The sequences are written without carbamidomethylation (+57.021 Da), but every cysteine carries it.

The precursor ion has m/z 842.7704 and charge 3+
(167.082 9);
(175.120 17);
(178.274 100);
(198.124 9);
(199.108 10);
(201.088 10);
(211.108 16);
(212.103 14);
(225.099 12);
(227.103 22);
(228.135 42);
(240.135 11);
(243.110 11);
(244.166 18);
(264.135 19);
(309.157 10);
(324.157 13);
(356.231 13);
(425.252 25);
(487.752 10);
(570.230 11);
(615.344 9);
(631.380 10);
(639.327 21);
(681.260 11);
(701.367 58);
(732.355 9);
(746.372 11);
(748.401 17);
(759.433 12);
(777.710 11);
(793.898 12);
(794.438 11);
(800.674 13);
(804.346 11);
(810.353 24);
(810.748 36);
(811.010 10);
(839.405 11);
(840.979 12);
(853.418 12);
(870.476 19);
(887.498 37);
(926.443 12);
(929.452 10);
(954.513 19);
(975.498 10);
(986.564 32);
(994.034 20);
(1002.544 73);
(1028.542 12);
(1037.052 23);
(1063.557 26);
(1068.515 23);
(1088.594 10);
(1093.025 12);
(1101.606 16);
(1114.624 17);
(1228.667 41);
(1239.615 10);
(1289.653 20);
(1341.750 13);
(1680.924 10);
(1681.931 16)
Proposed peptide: VQKS(ph)PPEPEIINQVQQNELKK
Confidence: 0.99
Other candidates: n/a
Elemental formula: C107H181N30O38P
Monoisotopic mass: 2525.2891 Da
Intensity explained: 38%
Cleavages seen: 11 of 20
Residues whose order the peaks leave open: V1-Q2, P5-E7, P8-I10, N17-K21
Identified fragments:
  211.108 b(2)-NH3
  228.135 b(2)
  324.157 PPE internal
  356.231 b(3)
  425.252 b(4)-H3PO4
  487.752 b(9)-H3PO4(2+)
  631.380 y(5)
  748.401 b(7)-H3PO4
  759.433 y(6)
  870.476 y(7)-NH3
  887.498 y(7)
  986.564 y(8)
  994.034 y(17)-NH3(2+)
  1002.544 y(17)(2+)
  1037.052 y(18)-H3PO4(2+)
  1114.624 y(9)
  1228.667 y(10)
  1341.750 y(11)
  1680.924 y(14)
  1681.931 y(14) M+1

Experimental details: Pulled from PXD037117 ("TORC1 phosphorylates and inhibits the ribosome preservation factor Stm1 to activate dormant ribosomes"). The study's record names Saccharomyces cerevisiae and Homo sapiens. Sample conditions: extract: phosphopeptides (Fe(III)-IMAC enrichment). Spectrometer: Orbitrap Fusion Lumos.